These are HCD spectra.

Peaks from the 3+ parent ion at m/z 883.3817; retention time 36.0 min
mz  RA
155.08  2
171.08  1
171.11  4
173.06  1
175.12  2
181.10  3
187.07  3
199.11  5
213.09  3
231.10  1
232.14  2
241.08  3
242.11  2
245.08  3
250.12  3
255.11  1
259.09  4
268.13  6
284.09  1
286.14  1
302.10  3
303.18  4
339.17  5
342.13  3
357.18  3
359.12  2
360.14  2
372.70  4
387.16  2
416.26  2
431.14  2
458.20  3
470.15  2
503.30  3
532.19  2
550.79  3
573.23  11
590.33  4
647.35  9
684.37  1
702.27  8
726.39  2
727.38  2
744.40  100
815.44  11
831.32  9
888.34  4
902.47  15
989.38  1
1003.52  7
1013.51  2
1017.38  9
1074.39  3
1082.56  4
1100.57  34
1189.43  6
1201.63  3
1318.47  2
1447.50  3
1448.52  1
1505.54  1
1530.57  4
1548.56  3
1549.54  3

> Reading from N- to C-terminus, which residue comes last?
R = arginine.

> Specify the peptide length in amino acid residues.
Length: 26 residues.

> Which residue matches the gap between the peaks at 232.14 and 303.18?
Spacing 71.04 -> alanine (A), residue mass 71.04.

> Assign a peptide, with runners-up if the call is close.
1. DRDADEEGEGDEETPTSAPGSSLAGR (almost certain)

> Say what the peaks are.
155.08 → internal-PG
171.11 → internal-TP-CO
173.06 → internal-GD
175.12 → y1
181.10 → internal-TP-H2O
187.07 → internal-DA
199.11 → internal-TP
213.09 → internal-ET-H2O
231.10 → internal-ET
232.14 → y2
241.08 → internal-EE-H2O
242.11 → internal-PGS
245.08 → internal-DE
255.11 → b2-NH3
259.09 → internal-EE
268.13 → internal-PTS-H2O
286.14 → internal-PTS
302.10 → internal-DAD
303.18 → y3
342.13 → internal-EET-H2O
357.18 → internal-PTSA
359.12 → internal-GEGD
360.14 → internal-EET
372.70 → y8++
387.16 → b3
416.26 → y4
431.14 → internal-DADE
458.20 → b4
503.30 → y5
550.79 → y12++
573.23 → b5
590.33 → y6
647.35 → y7
702.27 → b6
726.39 → y8-H2O
744.40 → y8
815.44 → y9
831.32 → b7
888.34 → b8
902.47 → y10
989.38 → a9
1003.52 → y11
1017.38 → b9
1074.39 → b10
1082.56 → y12-H2O
1100.57 → y12
1189.43 → b11
1201.63 → y13
1318.47 → b12
1548.56 → b14

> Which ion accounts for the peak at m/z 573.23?
The peak at m/z 573.23 is assigned to b5, which represents the first 5 residues (DRDAD), charge 1+.

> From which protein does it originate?
Guanine nucleotide-binding protein-like 1 (GNL1, P36915), residues 571 to 596.

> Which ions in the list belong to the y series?
y1, y2, y3, y4, y5, y6, y7, y8, y9, y10, y11, y12 and y13.

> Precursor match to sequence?
Expected m/z 883.3779; deviation +4.3 ppm.